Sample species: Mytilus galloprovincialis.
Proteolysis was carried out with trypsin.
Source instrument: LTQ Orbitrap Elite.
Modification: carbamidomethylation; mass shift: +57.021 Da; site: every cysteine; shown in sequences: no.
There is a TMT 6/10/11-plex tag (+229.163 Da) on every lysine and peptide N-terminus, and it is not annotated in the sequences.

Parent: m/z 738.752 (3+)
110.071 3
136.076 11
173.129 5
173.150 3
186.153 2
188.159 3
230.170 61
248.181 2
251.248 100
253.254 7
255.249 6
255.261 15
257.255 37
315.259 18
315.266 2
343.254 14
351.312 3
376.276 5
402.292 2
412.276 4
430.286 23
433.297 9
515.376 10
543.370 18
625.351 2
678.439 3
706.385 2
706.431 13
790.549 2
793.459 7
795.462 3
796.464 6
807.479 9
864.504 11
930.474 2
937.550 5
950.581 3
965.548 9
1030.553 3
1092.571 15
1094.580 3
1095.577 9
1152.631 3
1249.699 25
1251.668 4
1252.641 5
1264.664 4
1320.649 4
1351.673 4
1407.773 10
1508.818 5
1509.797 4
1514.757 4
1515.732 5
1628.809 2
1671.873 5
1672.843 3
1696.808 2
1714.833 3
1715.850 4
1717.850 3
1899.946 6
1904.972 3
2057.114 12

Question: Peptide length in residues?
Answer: It contains 14 residues.

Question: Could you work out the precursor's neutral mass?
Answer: Taking the proton mass 1.00728 off the m/z and then multiplying by 3 gives 2213.234 Da.

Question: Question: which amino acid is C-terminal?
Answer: Lysine, symbol K.

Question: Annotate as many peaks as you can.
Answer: 376.276 y1 +K; 433.297 y2 +G; 790.549 y3 +K; 950.581 y4 +C; 1152.631 y6 +SD; 1249.699 y7 +P; 625.351 y7^2; 1407.773 y9 +GT; 1508.818 y10 +T; 1671.873 y11 +Y; 343.254 b1 +I; 430.286 b2 +S; 543.370 b3 +I; 706.431 b4 +Y; 807.479 b5 +T; 864.504 b6 +G; 965.548 b7 +T; 1264.664 b10 +PSD; 412.276 b2-H2O; 315.259 a1; 402.292 a2; 515.376 a3; 678.439 a4; 937.550 a7; 136.076 imm Y; 230.170 intact tag

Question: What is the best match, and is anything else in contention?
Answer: ISIYTGTPSDCKGK, 99%

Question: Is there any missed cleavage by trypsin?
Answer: The missed-cleavage count is 1, with no cut after K12.